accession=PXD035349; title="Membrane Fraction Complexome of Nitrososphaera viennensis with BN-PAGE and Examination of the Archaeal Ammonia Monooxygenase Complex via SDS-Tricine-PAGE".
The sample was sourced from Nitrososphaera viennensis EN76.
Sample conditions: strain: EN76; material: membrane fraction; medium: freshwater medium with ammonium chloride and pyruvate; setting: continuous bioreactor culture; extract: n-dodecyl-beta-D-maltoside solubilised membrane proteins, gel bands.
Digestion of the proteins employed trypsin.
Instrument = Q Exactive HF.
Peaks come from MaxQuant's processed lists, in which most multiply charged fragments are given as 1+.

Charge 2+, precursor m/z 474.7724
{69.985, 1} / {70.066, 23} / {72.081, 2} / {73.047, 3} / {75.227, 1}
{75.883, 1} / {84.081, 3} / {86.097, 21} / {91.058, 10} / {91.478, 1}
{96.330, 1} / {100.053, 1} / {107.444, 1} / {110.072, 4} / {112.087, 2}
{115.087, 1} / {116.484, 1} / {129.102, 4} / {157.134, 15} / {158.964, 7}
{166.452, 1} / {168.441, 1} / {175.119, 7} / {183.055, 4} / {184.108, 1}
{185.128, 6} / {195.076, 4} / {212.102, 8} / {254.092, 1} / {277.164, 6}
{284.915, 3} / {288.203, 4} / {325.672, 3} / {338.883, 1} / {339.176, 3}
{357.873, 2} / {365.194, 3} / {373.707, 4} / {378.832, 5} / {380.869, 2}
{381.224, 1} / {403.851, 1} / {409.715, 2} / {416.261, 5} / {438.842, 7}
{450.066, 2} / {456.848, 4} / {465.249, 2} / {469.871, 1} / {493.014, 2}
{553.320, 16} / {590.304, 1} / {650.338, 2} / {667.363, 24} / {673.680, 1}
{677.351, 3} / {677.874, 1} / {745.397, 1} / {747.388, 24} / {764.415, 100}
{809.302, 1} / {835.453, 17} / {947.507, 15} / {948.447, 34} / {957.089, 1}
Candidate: LAPNHQLR (confidence 99%)
Mods: none; Monoisotopic mass: 947.5301 Da; Backbone bonds with an ion: 7 of 7; Source protein: Uncharacterized protein (NVIE_024850, A0A060HNM0); Observed mass: 947.530 Da
What each peak is:
764.415  y6
747.388  y6-17
667.363  y5
70.066  immonium P
86.097  immonium L/I
835.453  y7
553.320  y4
157.134  a2
212.102  internal-PN
175.119  y1
277.164  y4(2+)
185.128  b2
416.261  y3
110.072  immonium H
288.203  y2
325.672  y5-17(2+)
112.087  immonium R-17
650.338  y5-17
409.715  y7-17(2+)
590.304  internal-PNHQL
184.108  internal-PN-28